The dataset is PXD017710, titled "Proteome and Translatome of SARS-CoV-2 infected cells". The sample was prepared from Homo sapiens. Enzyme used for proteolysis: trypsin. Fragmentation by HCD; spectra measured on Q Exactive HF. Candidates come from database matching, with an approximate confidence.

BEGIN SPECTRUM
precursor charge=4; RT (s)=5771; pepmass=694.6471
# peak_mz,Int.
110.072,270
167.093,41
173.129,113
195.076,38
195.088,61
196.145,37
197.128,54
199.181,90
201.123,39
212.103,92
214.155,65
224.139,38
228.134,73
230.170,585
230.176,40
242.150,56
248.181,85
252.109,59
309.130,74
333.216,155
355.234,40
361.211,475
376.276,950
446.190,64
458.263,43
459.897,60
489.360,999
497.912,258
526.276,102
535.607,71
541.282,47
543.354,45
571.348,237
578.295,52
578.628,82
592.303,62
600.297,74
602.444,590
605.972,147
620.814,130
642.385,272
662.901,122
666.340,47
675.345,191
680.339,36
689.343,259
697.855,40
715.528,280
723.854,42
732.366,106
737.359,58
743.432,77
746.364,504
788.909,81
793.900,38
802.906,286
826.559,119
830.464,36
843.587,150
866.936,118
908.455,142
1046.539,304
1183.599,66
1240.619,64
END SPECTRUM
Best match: [TMT6plex]-MPLATSTDHGHNLQTVQLLIK[TMT6plex] (confidence 99%)
Mods: a TMT 6/10/11-plex tag on the N-terminus and a TMT 6/10/11-plex tag on K21; Precursor error: +2.7 ppm; Matched intensity: 85%; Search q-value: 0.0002; From protein: Spectrin beta chain, non-erythrocytic 1 (SPTBN1, Q01082); Protein's organism: Homo sapiens; Precursor neutral mass: 2774.559 Da; Stretches of unproven order: T7-D8, T15-V16
Interpreted peaks:
  110.072 imm H
  167.093 internal HG-28
  173.129 internal TV-28
  195.088 internal HG
  201.123 internal TV
  214.155 internal LQ-28
  228.134 internal NL
  230.170 intact tag
  242.150 internal LQ
  252.109 internal HN
  309.130 internal GHN
  333.216 a1
  355.234 internal QLL
  361.211 b1
  376.276 y1
  446.190 internal HGHN
  458.263 b2
  459.897 b11^3
  489.360 y2
  497.912 b12^3
  535.607 b13^3
  543.354 a3
  571.348 b3
  578.295 b14^3
  578.628 b14^3 M+1
  592.303 b9^2
  602.444 y3
  620.814 b10^2
  642.385 b4
  680.339 b11-18^2
  689.343 b11^2
  715.528 y4
  737.359 b12-18^2
  743.432 b5
  746.364 b12^2
  793.900 b13-18^2
  802.906 b13^2
  826.559 y5-17
  830.464 b6
  843.587 y5
  866.936 b14^2
  908.455 b15-18^2
  1046.539 b8
  1183.599 b9
  1240.619 b10